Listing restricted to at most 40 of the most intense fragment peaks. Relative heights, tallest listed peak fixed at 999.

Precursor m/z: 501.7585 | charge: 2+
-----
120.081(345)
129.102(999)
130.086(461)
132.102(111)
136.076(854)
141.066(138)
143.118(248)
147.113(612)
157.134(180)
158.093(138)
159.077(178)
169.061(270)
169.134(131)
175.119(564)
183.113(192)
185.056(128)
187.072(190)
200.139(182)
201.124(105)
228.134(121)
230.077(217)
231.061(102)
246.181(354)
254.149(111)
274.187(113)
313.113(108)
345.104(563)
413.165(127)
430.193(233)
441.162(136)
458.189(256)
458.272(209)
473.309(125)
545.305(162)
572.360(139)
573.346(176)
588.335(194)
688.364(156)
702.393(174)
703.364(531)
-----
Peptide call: EGLN[Deamidated]DNIVK 0.99
Molecular formula: C42H71N11O17
Monoisotopic mass: 1001.5029 Da
Mass error: -0.5 ppm
Explained intensity: 46%
Protein's organism: Treponema denticola
Identified fragments:
mz,ion
129.10,y1-18
130.09,y1-17
147.11,y1
159.08,a2
169.06,b2-18
187.07,b2
246.18,y2
345.10,int N[Deamidated]DN
458.19,int LN[Deamidated]DN
473.31,y4
588.34,y5
703.36,y6

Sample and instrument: Species of origin: Treponema denticola ATCC 35405. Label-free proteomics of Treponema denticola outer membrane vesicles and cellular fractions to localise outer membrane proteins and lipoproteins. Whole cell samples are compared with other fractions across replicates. Sample conditions: strain: ATCC 35405. The digestion used trypsin. The experiment used Q Exactive as its mass spectrometer.